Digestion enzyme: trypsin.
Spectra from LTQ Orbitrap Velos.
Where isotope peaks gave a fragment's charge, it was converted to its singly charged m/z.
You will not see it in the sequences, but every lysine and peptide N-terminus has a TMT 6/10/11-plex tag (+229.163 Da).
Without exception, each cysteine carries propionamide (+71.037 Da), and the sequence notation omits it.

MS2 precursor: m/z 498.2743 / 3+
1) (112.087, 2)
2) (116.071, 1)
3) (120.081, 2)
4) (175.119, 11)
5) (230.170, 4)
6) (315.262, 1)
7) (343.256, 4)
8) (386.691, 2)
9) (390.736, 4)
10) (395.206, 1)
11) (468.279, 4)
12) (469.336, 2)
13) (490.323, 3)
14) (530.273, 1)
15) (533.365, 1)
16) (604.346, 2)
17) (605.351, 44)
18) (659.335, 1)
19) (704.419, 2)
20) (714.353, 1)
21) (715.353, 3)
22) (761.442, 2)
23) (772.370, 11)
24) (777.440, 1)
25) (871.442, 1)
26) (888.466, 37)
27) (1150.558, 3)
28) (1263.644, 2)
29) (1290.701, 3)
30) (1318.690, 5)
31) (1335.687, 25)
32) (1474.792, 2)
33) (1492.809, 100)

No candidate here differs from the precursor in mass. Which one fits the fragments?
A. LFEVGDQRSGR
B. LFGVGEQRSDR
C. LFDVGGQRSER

Final answer: C, LFDVGGQRSER.

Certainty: almost certain, 99%
Fragment ions: y1 +R at 175.119, y7++ at 395.206, y8 +V at 888.466, y10 +FD at 1150.558, b1 +L at 343.256, b2 +F at 490.323, b3 +D at 605.351, b4 +V at 704.419, b5 +G at 761.442, b10 at 1318.690, y4-NH3 at 530.273, y6-NH3 at 715.353, y7-NH3 at 772.370, y7-NH3++ at 386.691, y8-NH3 at 871.442, a1 at 315.262, a10 at 1290.701, parent at 1492.809, Imm-R-NH3 at 112.087, Imm-F at 120.081, cleaved tag at 230.170